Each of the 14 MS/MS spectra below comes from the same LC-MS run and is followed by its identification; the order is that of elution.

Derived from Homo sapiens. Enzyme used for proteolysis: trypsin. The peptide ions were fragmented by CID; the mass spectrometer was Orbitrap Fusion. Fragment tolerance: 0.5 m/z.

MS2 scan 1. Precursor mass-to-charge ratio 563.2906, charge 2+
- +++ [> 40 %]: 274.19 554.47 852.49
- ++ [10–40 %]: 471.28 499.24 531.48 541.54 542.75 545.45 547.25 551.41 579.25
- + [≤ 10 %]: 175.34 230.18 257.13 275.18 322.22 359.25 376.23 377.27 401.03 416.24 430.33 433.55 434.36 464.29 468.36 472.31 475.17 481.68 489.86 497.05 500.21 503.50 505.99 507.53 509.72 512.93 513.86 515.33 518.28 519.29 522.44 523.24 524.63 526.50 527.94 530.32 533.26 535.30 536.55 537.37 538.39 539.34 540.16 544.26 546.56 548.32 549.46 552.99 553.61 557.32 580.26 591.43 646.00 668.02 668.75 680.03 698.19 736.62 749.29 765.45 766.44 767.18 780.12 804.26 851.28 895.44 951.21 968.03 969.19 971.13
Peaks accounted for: 175.34 (y1) | 274.19 (y2) | 547.25 (y5) | 579.25 (b3) | 852.49 (b6) | 257.13 (y2-NH3) | 530.32 (y5-NH3) | 551.41 (a3) | 554.47 (p-H2O 2+) | 548.32 (y5 iso1) | 580.26 (b3 iso1)
Likeliest peptide: [TMT6plex]-FSDTGDVR (prob. 0.95)
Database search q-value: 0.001
Protein: VPS10 domain-containing receptor SorCS2 (SORCS2, Q96PQ0)
Organism: Homo sapiens

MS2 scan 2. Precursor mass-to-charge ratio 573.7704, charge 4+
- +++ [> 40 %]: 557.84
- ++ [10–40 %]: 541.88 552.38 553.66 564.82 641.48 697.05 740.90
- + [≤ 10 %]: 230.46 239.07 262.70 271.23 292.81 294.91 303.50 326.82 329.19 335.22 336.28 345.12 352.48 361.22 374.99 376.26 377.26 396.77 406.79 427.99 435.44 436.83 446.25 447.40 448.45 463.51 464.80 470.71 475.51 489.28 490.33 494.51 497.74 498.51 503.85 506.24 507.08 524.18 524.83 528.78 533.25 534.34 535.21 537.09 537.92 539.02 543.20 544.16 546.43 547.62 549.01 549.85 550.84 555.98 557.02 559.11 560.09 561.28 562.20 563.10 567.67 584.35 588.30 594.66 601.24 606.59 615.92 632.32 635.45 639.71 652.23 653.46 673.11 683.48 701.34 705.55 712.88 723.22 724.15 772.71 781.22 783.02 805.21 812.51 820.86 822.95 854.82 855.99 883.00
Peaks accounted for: 376.26 (y1) | 447.40 (y2) | 584.35 (y3) | 561.28 (y7 2+) | 641.48 (y8 2+) | 705.55 (y9 2+) | 740.90 (y10 2+) | 820.86 (y11 2+) | 652.23 (b3) | 854.82 (b11 2+) | 552.38 (y7-H2O 2+) | 448.45 (y2 iso1)
Likeliest peptide: [TMT6plex]-M[Oxidation]M[Oxidation]QC[Carbamidomethyl]AQC[Carbamidomethyl]DHWVHAK[TMT6plex] (prob. 0.99)
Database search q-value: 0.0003
Protein: Histone-lysine N-methyltransferase 2B (KMT2B, Q9UMN6)
Organism: Homo sapiens

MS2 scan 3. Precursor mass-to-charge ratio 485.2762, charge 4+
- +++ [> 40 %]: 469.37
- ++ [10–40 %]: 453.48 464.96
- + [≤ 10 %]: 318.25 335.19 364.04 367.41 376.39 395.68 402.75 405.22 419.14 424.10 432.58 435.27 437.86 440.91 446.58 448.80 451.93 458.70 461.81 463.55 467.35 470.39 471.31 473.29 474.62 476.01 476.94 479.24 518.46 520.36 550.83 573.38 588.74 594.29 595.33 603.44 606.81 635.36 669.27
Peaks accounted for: 635.36 (b7 2+)
Likeliest peptide: [TMT6plex]-K[TMT6plex]LHDM[Oxidation]LGPHM[Oxidation]LR (prob. 0.90)
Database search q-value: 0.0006
Protein: Chromodomain-helicase-DNA-binding protein 4 (CHD4, Q14839)
Organism: Homo sapiens

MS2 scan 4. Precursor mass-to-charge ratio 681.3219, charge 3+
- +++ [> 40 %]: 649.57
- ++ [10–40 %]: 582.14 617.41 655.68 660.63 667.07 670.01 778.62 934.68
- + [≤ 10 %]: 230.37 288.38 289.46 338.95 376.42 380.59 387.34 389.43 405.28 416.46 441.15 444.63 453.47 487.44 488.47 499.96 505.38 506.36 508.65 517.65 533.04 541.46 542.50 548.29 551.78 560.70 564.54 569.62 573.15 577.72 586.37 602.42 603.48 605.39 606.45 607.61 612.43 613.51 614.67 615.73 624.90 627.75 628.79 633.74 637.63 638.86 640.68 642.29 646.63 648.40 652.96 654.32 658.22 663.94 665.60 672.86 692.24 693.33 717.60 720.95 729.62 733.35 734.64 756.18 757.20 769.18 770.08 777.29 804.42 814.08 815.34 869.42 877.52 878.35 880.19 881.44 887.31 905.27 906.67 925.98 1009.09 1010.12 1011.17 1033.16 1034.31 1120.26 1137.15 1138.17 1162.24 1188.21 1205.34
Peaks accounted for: 602.42 (y5) | 733.35 (y6) | 880.19 (y7) | 505.38 (y8 2+) | 605.39 (b3) | 777.29 (b5) | 905.27 (b6) | 582.14 (b8 2+) | 655.68 (b9 2+) | 778.62 (b11 2+) | 814.08 (b12 2+) | 934.68 (b14 2+) | 658.22 (b4-H2O) | 646.63 (b9-H2O 2+ or b9-NH3 2+) | 603.48 (y5 iso1) | 606.45 (b3 iso1)
Likeliest peptide: [TMT6plex]-EM[Oxidation]VATQQEM[Oxidation]MDAQLR (prob. 0.98)
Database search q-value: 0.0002
Protein: NADH dehydrogenase [ubiquinone] 1 beta subcomplex subunit 7 (NDUFB7, P17568)
Organism: Homo sapiens

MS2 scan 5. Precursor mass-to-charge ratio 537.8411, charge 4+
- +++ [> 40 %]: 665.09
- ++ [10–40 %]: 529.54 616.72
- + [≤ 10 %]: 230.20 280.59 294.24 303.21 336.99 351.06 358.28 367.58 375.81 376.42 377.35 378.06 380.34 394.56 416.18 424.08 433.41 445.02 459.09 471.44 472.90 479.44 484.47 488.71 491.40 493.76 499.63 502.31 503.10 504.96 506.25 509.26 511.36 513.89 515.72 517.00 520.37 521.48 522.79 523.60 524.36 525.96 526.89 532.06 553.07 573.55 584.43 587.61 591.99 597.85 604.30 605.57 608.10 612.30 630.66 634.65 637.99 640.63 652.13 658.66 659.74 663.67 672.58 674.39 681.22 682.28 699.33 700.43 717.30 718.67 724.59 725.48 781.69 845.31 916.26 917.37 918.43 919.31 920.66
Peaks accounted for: 376.42 (y1) | 616.72 (y6 2+) | 377.35 (y1 iso1)
Likeliest peptide: [TMT6plex]-K[TMT6plex]LSEQEELK[TMT6plex]K[TMT6plex] (prob. 0.99)
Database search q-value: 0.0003
Protein: Structural maintenance of chromosomes flexible hinge domain-containing protein 1 (SMCHD1, A6NHR9)
Organism: Homo sapiens

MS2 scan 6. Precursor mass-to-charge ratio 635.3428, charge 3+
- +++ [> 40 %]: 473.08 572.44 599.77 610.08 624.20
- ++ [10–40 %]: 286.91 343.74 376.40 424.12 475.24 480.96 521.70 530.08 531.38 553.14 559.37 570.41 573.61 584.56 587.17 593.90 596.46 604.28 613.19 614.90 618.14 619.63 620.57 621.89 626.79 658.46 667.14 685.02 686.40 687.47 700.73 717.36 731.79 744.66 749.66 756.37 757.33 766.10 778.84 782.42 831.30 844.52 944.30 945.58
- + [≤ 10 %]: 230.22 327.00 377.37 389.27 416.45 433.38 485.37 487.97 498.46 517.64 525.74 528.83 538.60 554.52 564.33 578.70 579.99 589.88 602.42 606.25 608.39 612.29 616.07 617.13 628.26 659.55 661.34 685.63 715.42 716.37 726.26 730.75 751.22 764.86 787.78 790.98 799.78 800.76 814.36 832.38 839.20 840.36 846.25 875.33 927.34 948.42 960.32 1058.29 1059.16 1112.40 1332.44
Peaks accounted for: 376.40 (y1) | 475.24 (y2) | 572.44 (y3) | 286.91 (y3 2+) | 686.40 (y4) | 343.74 (y4 2+) | 960.32 (y6) | 480.96 (y6 2+) | 730.75 (y10 2+) | 604.28 (b3) | 717.36 (b4) | 831.30 (b5) | 944.30 (b6) | 473.08 (b6 2+) | 1058.29 (b7) | 530.08 (b7 2+) | 610.08 (b8 2+) | 1332.44 (b9) | 667.14 (b9 2+) | 715.42 (b10 2+) | 764.86 (b11 2+) | 814.36 (b5-NH3) | 377.37 (y1 iso1) | 573.61 (y3 iso1) | 687.47 (y4 iso1) | 832.38 (b5 iso1) | 1059.16 (b7 iso1)
Likeliest peptide: [TMT6plex]-VDC[Carbamidomethyl]LNINC[Carbamidomethyl]NPVK[TMT6plex] (prob. 0.99)
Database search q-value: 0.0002
Protein: Cytoplasmic dynein 2 heavy chain 1 (DYNC2H1, Q8NCM8)
Organism: Homo sapiens

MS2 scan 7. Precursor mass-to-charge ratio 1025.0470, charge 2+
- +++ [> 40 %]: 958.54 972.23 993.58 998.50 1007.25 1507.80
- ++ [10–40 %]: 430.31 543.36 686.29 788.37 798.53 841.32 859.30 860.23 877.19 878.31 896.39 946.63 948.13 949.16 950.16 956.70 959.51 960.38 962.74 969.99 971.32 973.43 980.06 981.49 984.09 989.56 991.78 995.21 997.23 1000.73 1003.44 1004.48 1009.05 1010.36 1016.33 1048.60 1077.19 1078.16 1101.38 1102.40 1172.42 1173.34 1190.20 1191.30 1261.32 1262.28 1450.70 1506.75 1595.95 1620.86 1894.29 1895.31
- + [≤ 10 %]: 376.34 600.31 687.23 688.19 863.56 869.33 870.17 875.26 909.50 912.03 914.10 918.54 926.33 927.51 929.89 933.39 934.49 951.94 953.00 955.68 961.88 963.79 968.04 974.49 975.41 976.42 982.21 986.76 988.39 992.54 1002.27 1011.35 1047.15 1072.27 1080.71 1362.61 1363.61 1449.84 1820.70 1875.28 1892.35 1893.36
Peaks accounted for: 877.19 (y8) | 948.13 (y9) | 1077.19 (y10) | 1190.20 (y11) | 1261.32 (y12) | 1362.61 (y13) | 430.31 (b2) | 543.36 (b3) | 600.31 (b4) | 788.37 (b6) | 859.30 (b7) | 972.23 (b8) | 1101.38 (b9) | 1172.42 (b10) | 1173.34 (y11-NH3) | 841.32 (b7-H2O) | 878.31 (y8 iso1) | 973.43 (b8 iso1) | 1363.61 (y13 iso1)
Likeliest peptide: [TMT6plex]-SLLGSTAIEAPSSTC[Carbamidomethyl]VAR (prob. 0.99)
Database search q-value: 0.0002
Protein: Holliday junction recognition protein (HJURP, Q8NCD3)
Organism: Homo sapiens

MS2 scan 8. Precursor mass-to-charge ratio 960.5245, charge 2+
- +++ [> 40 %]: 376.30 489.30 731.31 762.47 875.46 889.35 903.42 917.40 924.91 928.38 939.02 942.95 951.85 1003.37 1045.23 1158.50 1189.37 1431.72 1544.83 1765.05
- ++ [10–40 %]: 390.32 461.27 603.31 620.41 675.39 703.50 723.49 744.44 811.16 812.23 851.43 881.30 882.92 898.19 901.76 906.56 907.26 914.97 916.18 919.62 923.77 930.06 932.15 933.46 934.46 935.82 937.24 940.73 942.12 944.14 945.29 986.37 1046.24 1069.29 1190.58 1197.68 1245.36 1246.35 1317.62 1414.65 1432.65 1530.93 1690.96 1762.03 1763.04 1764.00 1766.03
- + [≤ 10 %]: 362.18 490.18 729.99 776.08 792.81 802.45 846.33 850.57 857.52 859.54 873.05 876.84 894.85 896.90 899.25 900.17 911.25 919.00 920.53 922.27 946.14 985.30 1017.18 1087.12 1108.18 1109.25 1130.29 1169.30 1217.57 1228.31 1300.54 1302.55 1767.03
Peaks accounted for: 376.30 (y1) | 675.39 (y4) | 762.47 (y5) | 875.46 (y6) | 1003.37 (y7) | 1189.37 (y8) | 1317.62 (y9) | 1431.72 (y10) | 1530.93 (y11) | 390.32 (b1) | 603.31 (b3) | 731.31 (b4) | 917.40 (b5) | 1045.23 (b6) | 1158.50 (b7) | 1302.55 (b9) | 1544.83 (b11) | 744.44 (y5-H2O) | 857.52 (y6-H2O) | 362.18 (a1) | 461.27 (a2) | 1217.57 (a8) | 489.30 (y2 or b2) | 1414.65 (b10-NH3 or y10-NH3) | 951.85 (p-H2O 2+) | 1046.24 (b6 iso1) | 1432.65 (y10 iso1)
Likeliest peptide: [TMT6plex]-C[Carbamidomethyl]VNQWQLSGELK[TMT6plex] (prob. 0.99)
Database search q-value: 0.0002
Protein: THO complex subunit 6 (THOC6, Q86W42)
Organism: Homo sapiens

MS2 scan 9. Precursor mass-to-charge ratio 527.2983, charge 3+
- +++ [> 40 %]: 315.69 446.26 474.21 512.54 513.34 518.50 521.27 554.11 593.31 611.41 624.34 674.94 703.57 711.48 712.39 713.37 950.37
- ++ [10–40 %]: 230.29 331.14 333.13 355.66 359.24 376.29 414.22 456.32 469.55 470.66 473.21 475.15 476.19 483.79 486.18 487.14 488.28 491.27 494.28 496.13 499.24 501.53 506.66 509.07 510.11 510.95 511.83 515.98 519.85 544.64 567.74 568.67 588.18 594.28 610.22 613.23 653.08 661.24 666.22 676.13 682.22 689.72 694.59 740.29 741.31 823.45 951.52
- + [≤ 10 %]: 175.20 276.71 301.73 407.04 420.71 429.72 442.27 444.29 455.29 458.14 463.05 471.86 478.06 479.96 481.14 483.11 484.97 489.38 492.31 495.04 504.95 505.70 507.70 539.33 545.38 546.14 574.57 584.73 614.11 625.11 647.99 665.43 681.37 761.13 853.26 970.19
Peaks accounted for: 175.20 (y1) | 333.13 (y3) | 446.26 (y4) | 593.31 (y5) | 740.29 (y6) | 950.37 (y8) | 554.11 (y9 2+) | 611.41 (y10 2+) | 359.24 (b1) | 474.21 (b2) | 315.69 (b3 2+) | 420.71 (b5 2+) | 494.28 (b6 2+) | 567.74 (b7 2+) | 624.34 (b8 2+) | 674.94 (b9 2+) | 703.57 (b10 2+) | 521.27 (p-H2O 3+) | 475.15 (b2 iso1) | 594.28 (y5 iso1) | 741.31 (y6 iso1) | 951.52 (y8 iso1)
Likeliest peptide: [TMT6plex]-EDRPLFFLTGR (prob. 0.99)
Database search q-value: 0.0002
Protein: Protein GREB1 (GREB1, Q4ZG55)
Organism: Homo sapiens

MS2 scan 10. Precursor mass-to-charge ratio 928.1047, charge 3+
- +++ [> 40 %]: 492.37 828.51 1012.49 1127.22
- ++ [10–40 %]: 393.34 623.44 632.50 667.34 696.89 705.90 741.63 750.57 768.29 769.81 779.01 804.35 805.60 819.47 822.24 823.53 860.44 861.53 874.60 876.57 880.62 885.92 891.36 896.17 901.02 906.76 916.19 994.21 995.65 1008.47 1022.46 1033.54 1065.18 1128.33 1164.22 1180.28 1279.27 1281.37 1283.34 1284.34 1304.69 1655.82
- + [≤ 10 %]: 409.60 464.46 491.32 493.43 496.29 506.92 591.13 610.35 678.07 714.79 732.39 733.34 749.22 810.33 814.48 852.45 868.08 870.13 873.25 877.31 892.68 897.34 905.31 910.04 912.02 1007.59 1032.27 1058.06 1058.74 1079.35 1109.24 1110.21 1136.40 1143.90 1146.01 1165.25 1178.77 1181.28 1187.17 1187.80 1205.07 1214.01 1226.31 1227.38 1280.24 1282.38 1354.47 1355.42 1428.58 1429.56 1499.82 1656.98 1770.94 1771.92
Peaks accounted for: 496.29 (y4) | 610.35 (y5) | 667.34 (y6) | 768.29 (y7) | 1012.49 (y9) | 506.92 (y9 2+) | 1127.22 (y10) | 1226.31 (y11) | 1283.34 (y12) | 1354.47 (y13) | 678.07 (y13 2+) | 852.45 (y16 2+) | 1146.01 (y23 2+) | 393.34 (b1) | 492.37 (b2) | 804.35 (b6) | 891.36 (b7) | 1022.46 (b8) | 1079.35 (b9) | 1281.37 (b11) | 1428.58 (b12) | 714.79 (b12 2+) | 1499.82 (b13) | 750.57 (b13 2+) | 779.01 (b14 2+) | 1655.82 (b15) | 828.51 (b15 2+) | 1770.94 (b16) | 885.92 (b16 2+) | 1008.47 (b18 2+) | 1143.90 (b21 2+) | 1304.69 (b24 2+) | 705.90 (b12-H2O 2+) | 769.81 (b14-H2O 2+) | 819.47 (b15-H2O 2+) | 1214.01 (b23-H2O 2+) | 493.43 (b2 iso1) | 1128.33 (y10 iso1) | 1227.38 (y11 iso1) | 1282.38 (b11 iso1) | 1284.34 (y12 iso1) | 1355.42 (y13 iso1) | 1429.56 (b12 iso1) | 1656.98 (b15 iso1) | 1771.92 (b16 iso1)
Likeliest peptide: [TMT6plex]-YVPGSASMGTTM[Oxidation]AGVDPFTGNSAYR (prob. 0.98)
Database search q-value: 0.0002
Protein: Phospholipase A-2-activating protein (PLAA, Q9Y263)
Organism: Homo sapiens

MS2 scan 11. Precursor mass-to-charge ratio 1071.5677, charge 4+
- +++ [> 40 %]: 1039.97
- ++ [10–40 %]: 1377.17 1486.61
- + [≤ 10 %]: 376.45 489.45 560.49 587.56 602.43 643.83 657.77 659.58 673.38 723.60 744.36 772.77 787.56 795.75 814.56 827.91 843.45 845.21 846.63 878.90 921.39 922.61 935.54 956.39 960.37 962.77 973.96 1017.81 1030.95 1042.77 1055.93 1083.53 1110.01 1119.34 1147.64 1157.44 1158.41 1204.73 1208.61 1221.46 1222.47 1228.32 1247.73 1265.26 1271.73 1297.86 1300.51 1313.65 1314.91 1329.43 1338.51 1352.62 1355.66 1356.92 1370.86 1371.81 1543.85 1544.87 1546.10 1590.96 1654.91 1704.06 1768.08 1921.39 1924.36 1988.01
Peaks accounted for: 845.21 (y9) | 1543.85 (y13) | 1147.64 (y29 3+) | 843.45 (b7) | 657.77 (b9 2+) | 878.90 (b13 2+) | 1370.86 (b23 2+) | 1544.87 (y13 iso1)
Likeliest peptide: [TMT6plex]-GVSEAAVLK[TMT6plex]PSEELPAEATSSVEPEK[TMT6plex]DSGSAAEAPR (prob. 0.99)
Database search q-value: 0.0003
Protein: SR-related and CTD-associated factor 4 (SCAF4, O95104)
Organism: Homo sapiens

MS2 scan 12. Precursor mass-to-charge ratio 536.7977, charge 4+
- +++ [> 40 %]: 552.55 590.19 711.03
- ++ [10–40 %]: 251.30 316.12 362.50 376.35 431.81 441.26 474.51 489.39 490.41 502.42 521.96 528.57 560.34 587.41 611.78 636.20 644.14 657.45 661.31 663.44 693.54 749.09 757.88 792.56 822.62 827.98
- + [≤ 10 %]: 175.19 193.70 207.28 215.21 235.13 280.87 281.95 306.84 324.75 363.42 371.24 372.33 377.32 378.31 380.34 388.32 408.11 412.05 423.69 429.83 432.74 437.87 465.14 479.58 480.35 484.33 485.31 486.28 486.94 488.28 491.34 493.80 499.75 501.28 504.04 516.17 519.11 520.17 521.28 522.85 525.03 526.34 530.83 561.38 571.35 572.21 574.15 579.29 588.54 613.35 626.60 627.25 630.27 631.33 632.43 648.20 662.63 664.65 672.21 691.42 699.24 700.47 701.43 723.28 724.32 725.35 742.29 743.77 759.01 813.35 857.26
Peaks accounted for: 175.19 (y1) | 388.32 (y3) | 486.28 (y8 2+) | 521.96 (y9 2+) | 571.35 (y10 2+) | 636.20 (y11 2+) | 700.47 (y12 2+) | 502.42 (b6 2+) | 587.41 (b8 2+) | 644.14 (b9 2+) | 693.54 (b10 2+) | 757.88 (b11 2+) | 657.45 (b15 3+) | 251.30 (b2 2+ or y4 2+) | 749.09 (y13 2+ or b11-H2O 2+) | 822.62 (y14 2+ or b12 2+)
Likeliest peptide: [TMT6plex]-RDFPEEVAIVEELGRR (prob. 0.99)
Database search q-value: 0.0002
Protein: Pro-glucagon (GCG, P01275)
Organism: Homo sapiens

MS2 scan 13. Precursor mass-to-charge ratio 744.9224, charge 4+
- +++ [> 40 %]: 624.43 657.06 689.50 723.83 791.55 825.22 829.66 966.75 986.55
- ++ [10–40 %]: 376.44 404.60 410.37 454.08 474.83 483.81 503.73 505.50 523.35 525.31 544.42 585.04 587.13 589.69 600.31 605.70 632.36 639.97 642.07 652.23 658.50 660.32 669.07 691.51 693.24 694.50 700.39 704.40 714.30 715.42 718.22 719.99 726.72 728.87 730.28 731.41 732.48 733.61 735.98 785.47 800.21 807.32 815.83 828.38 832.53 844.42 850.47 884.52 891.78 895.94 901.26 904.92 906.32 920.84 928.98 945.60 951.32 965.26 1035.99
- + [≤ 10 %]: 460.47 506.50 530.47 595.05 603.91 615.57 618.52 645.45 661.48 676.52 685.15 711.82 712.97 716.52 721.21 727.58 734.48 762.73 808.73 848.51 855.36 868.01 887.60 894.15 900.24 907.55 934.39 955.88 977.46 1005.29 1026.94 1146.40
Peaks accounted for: 376.44 (y1) | 689.50 (y8 2+) | 825.22 (y11 2+) | 986.55 (y13 2+) | 1035.99 (y14 2+) | 523.35 (b3) | 694.50 (b5) | 965.26 (b16 2+) | 791.55 (b13-H2O 2+)
Likeliest peptide: [TMT6plex]-VPPNGLVVYC[Carbamidomethyl]GTIVTEEGK[TMT6plex]EK[TMT6plex] (prob. 0.99)
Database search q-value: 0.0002
Protein: Eukaryotic peptide chain release factor subunit 1 (ETF1, P62495)
Organism: Homo sapiens

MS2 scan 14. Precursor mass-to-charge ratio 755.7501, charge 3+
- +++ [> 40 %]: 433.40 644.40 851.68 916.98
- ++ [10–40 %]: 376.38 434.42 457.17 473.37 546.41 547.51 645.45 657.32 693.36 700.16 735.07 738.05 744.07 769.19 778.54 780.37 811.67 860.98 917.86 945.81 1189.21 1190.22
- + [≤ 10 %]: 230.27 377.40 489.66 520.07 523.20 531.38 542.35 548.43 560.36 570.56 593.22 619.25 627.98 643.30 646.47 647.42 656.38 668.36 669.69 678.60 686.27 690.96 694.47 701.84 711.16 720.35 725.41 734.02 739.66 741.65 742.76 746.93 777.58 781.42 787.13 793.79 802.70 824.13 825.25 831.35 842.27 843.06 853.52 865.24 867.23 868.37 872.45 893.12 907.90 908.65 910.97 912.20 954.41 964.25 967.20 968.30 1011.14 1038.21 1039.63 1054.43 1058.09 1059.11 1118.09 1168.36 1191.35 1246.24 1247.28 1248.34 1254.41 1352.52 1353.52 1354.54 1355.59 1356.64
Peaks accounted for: 376.38 (y1) | 433.40 (y2) | 546.41 (y3) | 693.36 (y4) | 780.37 (y5) | 811.67 (y14 2+) | 531.38 (b3) | 644.40 (b4) | 700.16 (b12 2+) | 916.98 (b16 2+) | 945.81 (b17 2+) | 851.68 (b15-H2O 2+) | 377.40 (y1 iso1) | 434.42 (y2 iso1) | 547.51 (y3 iso1) | 645.45 (b4 iso1) | 694.47 (y4 iso1) | 781.42 (y5 iso1)
Likeliest peptide: [TMT6plex]-STLLPPEASEGSSSFLGK[TMT6plex] (prob. 0.99)
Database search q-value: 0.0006
Protein: Endonuclease domain-containing 1 protein (ENDOD1, O94919)
Organism: Homo sapiens